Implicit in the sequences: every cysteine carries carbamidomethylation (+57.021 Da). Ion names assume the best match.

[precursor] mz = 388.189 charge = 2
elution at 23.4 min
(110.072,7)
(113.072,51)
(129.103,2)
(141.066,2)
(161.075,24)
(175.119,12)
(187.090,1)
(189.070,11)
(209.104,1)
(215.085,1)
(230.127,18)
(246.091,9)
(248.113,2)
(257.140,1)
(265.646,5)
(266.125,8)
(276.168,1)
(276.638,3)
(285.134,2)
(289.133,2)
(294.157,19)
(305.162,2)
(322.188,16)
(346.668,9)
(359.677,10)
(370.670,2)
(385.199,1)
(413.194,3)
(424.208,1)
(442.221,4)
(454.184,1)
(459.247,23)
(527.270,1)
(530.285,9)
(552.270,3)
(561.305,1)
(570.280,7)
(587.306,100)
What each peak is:
| m/z | ion |
|---|---|
| 110.072 | imm H |
| 161.075 | a2 |
| 175.119 | y1 |
| 189.070 | b2 |
| 209.104 | AH internal |
| 246.091 | b3 |
| 257.140 | HF-CO internal |
| 265.646 | y4(2+) |
| 266.125 | GAH internal |
| 285.134 | HF internal |
| 294.157 | y5(2+) |
| 305.162 | y2-NH3 |
| 322.188 | y2 |
| 359.677 | y6(2+) |
| 413.194 | GAHF internal |
| 442.221 | y3-NH3 |
| 454.184 | b5 |
| 459.247 | y3 |
| 530.285 | y4 |
| 570.280 | y5-NH3 |
| 587.306 | y5 |
Sequences that fit: {"GMGAHFR": 0.99}
Elemental formula: C33H50N12O8S; Matched intensity: 72%; Bond coverage: 6 of 6; Source protein: rRNA methyltransferase 3, mitochondrial (MRM3, Q9HC36); Protein's organism: Homo sapiens; Precursor neutral mass: 774.363 Da; Order not shown by the fragments: none

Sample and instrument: The sample material stems from Homo sapiens. Which fragmentation method? HCD.